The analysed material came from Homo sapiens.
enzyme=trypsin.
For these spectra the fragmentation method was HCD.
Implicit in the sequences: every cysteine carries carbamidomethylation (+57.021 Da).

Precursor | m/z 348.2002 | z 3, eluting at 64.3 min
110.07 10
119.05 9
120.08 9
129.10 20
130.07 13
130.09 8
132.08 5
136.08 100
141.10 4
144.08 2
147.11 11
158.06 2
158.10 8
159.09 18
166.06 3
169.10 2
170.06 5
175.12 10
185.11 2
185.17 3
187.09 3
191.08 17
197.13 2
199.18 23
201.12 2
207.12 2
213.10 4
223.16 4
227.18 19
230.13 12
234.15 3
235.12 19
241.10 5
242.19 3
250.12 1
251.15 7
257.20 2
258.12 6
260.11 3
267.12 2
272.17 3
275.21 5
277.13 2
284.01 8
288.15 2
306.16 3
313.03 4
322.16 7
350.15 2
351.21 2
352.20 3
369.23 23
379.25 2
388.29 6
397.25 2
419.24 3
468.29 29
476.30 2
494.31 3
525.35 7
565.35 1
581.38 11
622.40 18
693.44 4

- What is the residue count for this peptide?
  A total of 8 residues.

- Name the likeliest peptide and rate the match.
  #1 YWAPHIKK: 0.99

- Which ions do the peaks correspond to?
  imm(H) at 110.07, y1-H2O at 129.10, y1-NH3 at 130.09, imm(Y) at 136.08, y1 at 147.11, imm(W) at 159.09, y2-H2O at 257.20, y2 at 275.21, int APH at 306.16, a2 at 322.16, b2 at 350.15, int HIK at 379.25, y3 at 388.29, int APHI at 419.24, int PHIK at 476.30, y4 at 525.35, y5 at 622.40, y6 at 693.44

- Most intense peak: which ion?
  m/z 136.08 is assigned as imm(Y), that is, the immonium ion of tyrosine.

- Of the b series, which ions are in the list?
  b2.

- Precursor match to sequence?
  The computed m/z is 348.1993; the error is therefore +2.7 ppm.